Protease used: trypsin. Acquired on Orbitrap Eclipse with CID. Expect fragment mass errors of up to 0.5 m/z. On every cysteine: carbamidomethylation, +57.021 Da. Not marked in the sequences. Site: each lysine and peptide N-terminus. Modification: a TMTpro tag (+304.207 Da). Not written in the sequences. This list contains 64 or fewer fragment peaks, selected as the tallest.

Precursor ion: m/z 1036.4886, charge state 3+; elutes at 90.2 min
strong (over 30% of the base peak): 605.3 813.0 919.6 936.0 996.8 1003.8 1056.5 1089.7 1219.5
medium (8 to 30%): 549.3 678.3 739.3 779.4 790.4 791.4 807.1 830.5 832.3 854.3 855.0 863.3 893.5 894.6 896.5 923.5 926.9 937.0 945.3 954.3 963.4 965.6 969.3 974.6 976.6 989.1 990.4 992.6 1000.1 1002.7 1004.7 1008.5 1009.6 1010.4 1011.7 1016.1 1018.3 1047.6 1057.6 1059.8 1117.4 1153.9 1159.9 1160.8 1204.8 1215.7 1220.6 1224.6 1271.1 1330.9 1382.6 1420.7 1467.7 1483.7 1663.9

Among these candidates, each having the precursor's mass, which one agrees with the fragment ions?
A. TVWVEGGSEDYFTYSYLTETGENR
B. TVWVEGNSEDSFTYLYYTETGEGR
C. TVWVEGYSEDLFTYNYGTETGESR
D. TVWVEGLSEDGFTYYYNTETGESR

Best fit: D
Count the b and y ions that match: 4 for A, 6 for B, 7 for C and 15 for D.

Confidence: very high, 99%
Peaks accounted for: y5 549.3, y6 678.3, y7 779.4, b4 790.4, b12(2+) 813.0, y8 893.5, y8 iso1 894.6, b5 919.6, b14-H2O(2+) 936.0, b14(2+) 945.3, b6 976.6, y9 1056.5, y9 iso1 1057.6, b7 1089.7, b18(2+) 1215.7, y10 1219.5, y10 iso1 1220.6, b19-H2O(2+) 1271.1, b20(2+) 1330.9, y11 1382.6, b10 1420.7, y12 1483.7